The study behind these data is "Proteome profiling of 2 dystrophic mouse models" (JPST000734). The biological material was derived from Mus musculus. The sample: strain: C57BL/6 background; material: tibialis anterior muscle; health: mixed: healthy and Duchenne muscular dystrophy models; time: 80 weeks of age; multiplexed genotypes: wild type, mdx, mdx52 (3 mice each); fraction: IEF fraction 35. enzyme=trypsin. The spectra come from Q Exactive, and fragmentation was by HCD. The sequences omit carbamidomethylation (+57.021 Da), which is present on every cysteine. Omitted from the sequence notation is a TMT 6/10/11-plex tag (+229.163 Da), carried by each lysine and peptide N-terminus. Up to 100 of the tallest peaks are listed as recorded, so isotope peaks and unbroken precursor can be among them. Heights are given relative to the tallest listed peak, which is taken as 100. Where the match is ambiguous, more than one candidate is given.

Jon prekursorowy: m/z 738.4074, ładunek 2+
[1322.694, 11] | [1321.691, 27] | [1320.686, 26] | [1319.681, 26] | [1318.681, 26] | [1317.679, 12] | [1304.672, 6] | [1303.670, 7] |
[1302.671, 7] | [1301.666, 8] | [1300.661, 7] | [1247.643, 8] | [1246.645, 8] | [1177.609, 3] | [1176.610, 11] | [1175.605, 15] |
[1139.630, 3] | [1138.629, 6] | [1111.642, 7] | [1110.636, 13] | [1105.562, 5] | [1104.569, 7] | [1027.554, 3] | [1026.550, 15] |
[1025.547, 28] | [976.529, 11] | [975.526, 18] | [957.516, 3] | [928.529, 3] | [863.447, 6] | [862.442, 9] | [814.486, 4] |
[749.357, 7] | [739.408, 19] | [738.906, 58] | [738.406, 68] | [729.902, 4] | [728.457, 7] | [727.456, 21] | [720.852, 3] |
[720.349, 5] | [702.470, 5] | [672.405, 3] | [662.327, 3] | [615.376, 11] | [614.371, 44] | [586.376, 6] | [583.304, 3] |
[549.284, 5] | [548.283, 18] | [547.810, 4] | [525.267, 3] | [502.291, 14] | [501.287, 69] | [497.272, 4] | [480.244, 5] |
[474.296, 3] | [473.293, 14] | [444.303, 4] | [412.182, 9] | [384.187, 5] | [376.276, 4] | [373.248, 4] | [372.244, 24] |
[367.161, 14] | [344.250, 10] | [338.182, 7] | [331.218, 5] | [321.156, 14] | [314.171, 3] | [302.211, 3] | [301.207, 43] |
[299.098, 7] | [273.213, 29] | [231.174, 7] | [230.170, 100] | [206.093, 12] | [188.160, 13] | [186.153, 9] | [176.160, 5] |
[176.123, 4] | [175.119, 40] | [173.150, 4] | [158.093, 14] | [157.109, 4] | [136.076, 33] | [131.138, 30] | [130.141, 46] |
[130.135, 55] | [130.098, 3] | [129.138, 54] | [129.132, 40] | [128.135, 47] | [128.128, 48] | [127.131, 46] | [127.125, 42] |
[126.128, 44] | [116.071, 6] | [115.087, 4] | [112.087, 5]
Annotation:
y1 175.12
y2 338.18
y5 662.33
y6 749.36
y7 862.44
y8 975.53
y9 1104.57
y10 1175.61
b1 301.21
b2 372.24
b3 501.29
b4 614.37
b5 727.46
b6 814.49
b8 1025.55
b9 1138.63
y1-18 157.11
y1-17 158.09
y2-17 321.16
y4-17 548.28
y8-18 957.52
a1 273.21
a2 344.25
a3 473.29
a4 586.38
a9 1110.64
precursor(2+) 738.41
internal SD[Dehydrated]N 299.10
internal AEI 314.17
internal LSD[Dehydrated]N 412.18
immonium R-17 112.09
immonium Y 136.08
cleaved tag 230.17
reporter 126.13
reporter 127.13
reporter 127.13
reporter 128.13
reporter 128.14
reporter 129.13
reporter 129.14
reporter 130.14
reporter 130.14
reporter 131.14
y1+i 176.12
cleaved tag+i 231.17
b1+i 302.21
b2+i 373.25
a3+i 474.30
b3+i 502.29
y4-17+i 549.28
b4+i 615.38
b5+i 728.46
precursor(2+)+i 738.91
precursor(2+)+2i 739.41
y7+i 863.45
y8+i 976.53
b8+i 1026.55
b8+2i 1027.55
a9+i 1111.64
b9+i 1139.63
y10+i 1176.61
y10+2i 1177.61
Peptide candidates:
- AAEILSD[Dehydrated]NIYR [90%]
Elemental formula: C63[13C]4H107N16[15N]O20
Theoretical neutral mass: 1474.7983 Da
Precursor error: +1.3 ppm
Bonds covered: 9 of 10
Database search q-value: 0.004
Taxon: Mus musculus
Order not shown by the fragments: D7-N8